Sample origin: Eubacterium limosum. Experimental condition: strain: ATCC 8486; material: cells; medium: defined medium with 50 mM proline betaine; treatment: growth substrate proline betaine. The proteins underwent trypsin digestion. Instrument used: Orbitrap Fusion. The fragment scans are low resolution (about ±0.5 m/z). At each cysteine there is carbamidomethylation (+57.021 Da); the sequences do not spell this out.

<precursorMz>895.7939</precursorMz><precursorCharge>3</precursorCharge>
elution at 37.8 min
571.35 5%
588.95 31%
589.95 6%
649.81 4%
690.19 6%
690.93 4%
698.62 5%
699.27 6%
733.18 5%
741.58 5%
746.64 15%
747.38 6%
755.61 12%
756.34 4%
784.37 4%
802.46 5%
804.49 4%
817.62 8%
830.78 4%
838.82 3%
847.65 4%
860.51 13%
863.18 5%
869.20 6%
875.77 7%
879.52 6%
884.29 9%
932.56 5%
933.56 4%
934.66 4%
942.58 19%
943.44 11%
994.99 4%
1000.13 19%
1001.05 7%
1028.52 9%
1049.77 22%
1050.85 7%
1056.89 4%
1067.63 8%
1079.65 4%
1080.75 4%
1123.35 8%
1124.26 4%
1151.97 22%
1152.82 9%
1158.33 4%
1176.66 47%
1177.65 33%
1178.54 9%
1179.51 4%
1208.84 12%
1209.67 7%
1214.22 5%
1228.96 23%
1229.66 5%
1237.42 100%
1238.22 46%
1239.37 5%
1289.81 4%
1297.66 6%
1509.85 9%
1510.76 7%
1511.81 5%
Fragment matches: {"y8": 932.56, "y9 +F": 1079.65, "y10 +P": 1176.66, "y10 2+": 588.95, "y11 +I": 1289.81, "y16 2+": 942.58, "y17 2+ +D": 1000.13, "y18 2+ +V": 1049.77, "y19 2+ +F": 1123.35, "y20 2+ +G": 1151.97, "y21 2+ +N": 1208.84, "y22 2+ +G": 1237.42, "b8": 802.46, "b14": 1509.85, "b14 2+": 755.61, "b6-NH3": 571.35, "b8-H2O": 784.37, "b14-H2O 2+": 746.64, "y10 iso1": 1177.65, "b14 iso1": 1510.76}
Proposed peptide: VIGNGFVDIHTQDIPFDISDLEIK
Confidence: 0.99
PTMs: none
Formula: C122H189N29O39
Intensity explained: 55%
Protein match: DNA-directed RNA polymerase subunit beta (rpoB, A0AAC9W5P9)
Taxon: Eubacterium limosum
Observed mass: 2684.360 Da
Order taken from the database: V1-I2, I9-D13, D17-K24